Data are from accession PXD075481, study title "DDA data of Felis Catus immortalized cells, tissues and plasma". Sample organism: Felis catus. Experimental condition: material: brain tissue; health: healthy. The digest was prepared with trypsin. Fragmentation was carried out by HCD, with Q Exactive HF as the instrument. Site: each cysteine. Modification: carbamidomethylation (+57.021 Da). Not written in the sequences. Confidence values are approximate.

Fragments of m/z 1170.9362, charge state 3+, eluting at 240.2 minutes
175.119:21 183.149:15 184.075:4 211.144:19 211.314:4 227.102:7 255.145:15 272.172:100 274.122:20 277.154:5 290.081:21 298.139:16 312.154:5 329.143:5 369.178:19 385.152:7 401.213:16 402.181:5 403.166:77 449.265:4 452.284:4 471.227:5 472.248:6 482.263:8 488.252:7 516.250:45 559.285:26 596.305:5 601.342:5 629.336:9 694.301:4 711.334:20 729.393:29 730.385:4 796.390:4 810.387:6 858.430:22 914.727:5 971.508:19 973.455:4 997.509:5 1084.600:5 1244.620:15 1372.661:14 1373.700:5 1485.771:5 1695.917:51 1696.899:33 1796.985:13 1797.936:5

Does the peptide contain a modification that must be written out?
Modifications to report: none.

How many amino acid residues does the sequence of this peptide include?
31 residues.

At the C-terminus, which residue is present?
Arginine, R.

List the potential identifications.
ICELLPEAAINDVYLTPLLQCLIEGLSAEPR (confidence 0.99)

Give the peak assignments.
175.119 y1+; 272.172 y2+; 401.213 y3+; 472.248 y4+; 559.285 y5+; 729.393 y7+; 858.430 y8+; 971.508 y9+; 1084.600 y10+; 1244.620 y11+; 1485.771 y13+; 1695.917 y15+; 1796.985 y16+; 274.122 b2+; 403.166 b3+; 516.250 b4+; 629.336 b5+; 997.509 b9+; 255.145 y2-NH3+; 385.152 b3-H2O+; 1797.936 b16-H2O+; 488.252 a4+; 601.342 a5+; 183.149 int(LP-CO); 211.144 int(LP); 227.102 int(PE); 277.154 int(YL); 290.081 int(CE); 298.139 int(PEA); 329.143 int(NDV); 369.178 int(PEAA); 402.181 int(LQC); 452.284 int(PLLQ); 482.263 int(PEAAI); 596.305 int(PEAAIN)

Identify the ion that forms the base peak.
m/z 272.172: y2+, the last 2 residues (PR), charge 1+.

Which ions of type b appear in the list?
b2, b3, b4, b5 and b9.

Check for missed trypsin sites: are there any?
None were missed.

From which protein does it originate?
Importin N-terminal domain-containing protein (KPNB1, A0ABI7XTL7), residues 435 to 465.